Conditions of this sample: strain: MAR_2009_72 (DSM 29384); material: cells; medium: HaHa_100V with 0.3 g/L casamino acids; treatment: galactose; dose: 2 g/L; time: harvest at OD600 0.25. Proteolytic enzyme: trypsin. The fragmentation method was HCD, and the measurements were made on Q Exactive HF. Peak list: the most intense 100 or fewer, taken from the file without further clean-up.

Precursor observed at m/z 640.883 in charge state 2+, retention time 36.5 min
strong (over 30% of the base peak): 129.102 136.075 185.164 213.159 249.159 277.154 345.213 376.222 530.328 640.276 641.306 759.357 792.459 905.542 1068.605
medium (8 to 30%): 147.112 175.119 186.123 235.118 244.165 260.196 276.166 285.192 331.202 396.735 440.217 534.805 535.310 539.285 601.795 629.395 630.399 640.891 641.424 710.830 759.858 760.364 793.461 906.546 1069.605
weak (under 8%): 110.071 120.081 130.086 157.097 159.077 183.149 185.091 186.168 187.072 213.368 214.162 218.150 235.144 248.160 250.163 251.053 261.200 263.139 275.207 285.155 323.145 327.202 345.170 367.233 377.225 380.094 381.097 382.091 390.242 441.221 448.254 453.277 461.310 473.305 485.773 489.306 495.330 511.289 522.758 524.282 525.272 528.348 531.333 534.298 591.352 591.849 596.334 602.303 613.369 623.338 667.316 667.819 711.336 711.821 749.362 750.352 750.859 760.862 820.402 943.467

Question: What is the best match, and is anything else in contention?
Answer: VIYIYVGKPTK
Est. probability: 99%
Competing matches: -

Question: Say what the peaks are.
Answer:
y1-H2O 129.102
y1-NH3 130.086
imm Y 136.075
y1 147.112
VG internal 157.097
a2 185.164
GK internal 186.123
a2 iso1 186.168
b2 213.159
b2 iso1 214.162
YV-CO internal 235.144
y2 248.160
IY-CO internal 249.159
IY-CO internal iso1 250.163
YV internal 263.139
IY internal 277.154
VGK internal 285.192
y3-H2O 327.202
y3 345.213
b3 376.222
b3 iso1 377.225
y7²⁺ 396.735
YIY internal 440.217
YIY internal iso1 441.221
YVGK internal 448.254
y8²⁺ 453.277
a4 461.310
y4 473.305
b4 489.306
y5 530.328
y5 iso1 531.333
y9²⁺ 534.805
y9²⁺ iso1 535.310
YIYV internal 539.285
y10²⁺ 591.352
y10²⁺ iso1 591.849
y6 629.395
y6 iso1 630.399
y7 792.459
y7 iso1 793.461
y8 905.542
y8 iso1 906.546
y9 1068.605
y9 iso1 1069.605

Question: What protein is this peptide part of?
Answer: Biopolymer transport protein ExbD (SAMN05192540_1710, A0A1H4MPV0, Maribacter dokdonensis), residues 63 to 73 (other genes whose proteins hold it: 1).